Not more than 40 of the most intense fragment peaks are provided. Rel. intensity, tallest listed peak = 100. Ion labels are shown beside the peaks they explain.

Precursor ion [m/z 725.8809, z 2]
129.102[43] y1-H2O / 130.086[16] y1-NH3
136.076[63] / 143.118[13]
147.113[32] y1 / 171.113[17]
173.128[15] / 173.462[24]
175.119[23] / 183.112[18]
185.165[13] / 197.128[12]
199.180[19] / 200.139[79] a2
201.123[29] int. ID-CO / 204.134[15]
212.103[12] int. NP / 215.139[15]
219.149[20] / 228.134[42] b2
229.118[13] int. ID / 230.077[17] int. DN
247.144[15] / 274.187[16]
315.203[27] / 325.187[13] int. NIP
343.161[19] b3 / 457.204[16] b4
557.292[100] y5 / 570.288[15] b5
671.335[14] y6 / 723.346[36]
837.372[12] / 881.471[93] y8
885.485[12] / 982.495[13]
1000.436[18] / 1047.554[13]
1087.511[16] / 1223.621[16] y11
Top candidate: NIDNIPLNPPSEK [99%]
Mods: none; Monoisotopic mass: 1449.7464 Da; Intensity explained: 56%; Cleavages seen: 7 of 12; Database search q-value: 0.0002; Neutral mass: 1449.747 Da; Order not shown by the fragments: N1-I2, P6-L7, P9-E12

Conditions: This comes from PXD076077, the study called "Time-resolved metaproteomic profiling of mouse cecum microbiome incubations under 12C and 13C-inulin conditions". The proteins were cleaved with trypsin. Instrument: Orbitrap Fusion (fragmentation by HCD).